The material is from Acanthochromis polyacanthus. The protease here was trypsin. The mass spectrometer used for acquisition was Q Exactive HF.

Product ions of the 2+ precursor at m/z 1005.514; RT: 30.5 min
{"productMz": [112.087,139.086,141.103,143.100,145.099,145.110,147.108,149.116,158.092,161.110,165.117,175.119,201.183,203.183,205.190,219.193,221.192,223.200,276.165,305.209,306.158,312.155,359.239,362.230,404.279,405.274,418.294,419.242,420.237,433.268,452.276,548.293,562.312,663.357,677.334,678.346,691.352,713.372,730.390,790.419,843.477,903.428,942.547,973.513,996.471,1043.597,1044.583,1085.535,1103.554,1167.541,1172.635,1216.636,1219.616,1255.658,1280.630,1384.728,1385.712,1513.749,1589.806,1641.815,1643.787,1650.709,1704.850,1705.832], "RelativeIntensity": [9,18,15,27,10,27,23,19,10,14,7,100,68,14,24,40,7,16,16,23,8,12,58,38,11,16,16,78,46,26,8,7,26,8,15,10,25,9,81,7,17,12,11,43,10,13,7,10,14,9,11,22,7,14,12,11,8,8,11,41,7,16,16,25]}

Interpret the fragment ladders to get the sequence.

From precursor m/z 1005.514 and charge 2+, the neutral mass comes to 2009.013 Da.

With water plus a proton (19.018) as the starting point, the y ladder from the C-terminus reads:
y1 175.119: +156.101 = R
y2 306.158: +131.039 = M
y3 419.242: +113.084 = L/I
y(n) 730.390: +311.148 = a gap, not read here
y(n) 843.477: +113.087 = L/I
y(n) 942.547: +99.070 = V
y(n) 1043.597: +101.050 = T
y(n) 1172.635: +129.038 = E
From: last y ion; to: whole peptide (MH+); difference: 837.39 = a gap, not read here

b fragments, read from the N-terminus, starting with one proton (1.007):
b1 362.230: +361.223 = G with the terminal +304.21
b2 433.268: +71.038 = A
b3 562.312: +129.044 = E
b4 691.352: +129.040 = E
b(n) 1167.541: +476.189 = a gap, not read here
b(n) 1280.630: +113.089 = L/I
b(n) 1704.850: +424.220 = a gap, not read here
From the final b ion to the full peptide (MH+, water subtracted): 287.16 = a gap that fits M + R (order open)

The complement of y 1172.635 lies 147.04 from b 691.352: M(+15.99)

From these steps alone: (itraq8)-GAEEM(ox)ETVL<gap 311.148>LMR. Any L could be I.

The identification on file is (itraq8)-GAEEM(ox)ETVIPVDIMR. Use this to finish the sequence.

- PVD: calculated 311.148, observed 311.148
The peptide's calculated mass is 2009.012 Da.

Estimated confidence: 0.99
Peak assignments: 175.119 = y1, 306.158 = y2, 419.242 = y3, 730.390 = y6, 843.477 = y7, 942.547 = y8, 1043.597 = y9, 1172.635 = y10, 362.230 = b1, 433.268 = b2, 562.312 = b3, 691.352 = b4, 1167.541 = b8, 1280.630 = b9, 1704.850 = b13, 158.092 = y1-NH3, 713.372 = y6-NH3, 1513.749 = y13-CH4SO, 903.428 = b6-CH4SO, 1103.554 = b8-CH4SO, 1216.636 = b9-CH4SO, 405.274 = a2, 663.357 = a4, 973.513 = precursor-CH4SO^2, 312.155 = int PVD, 112.087 = imm(R-NH3), 305.209 = whole tag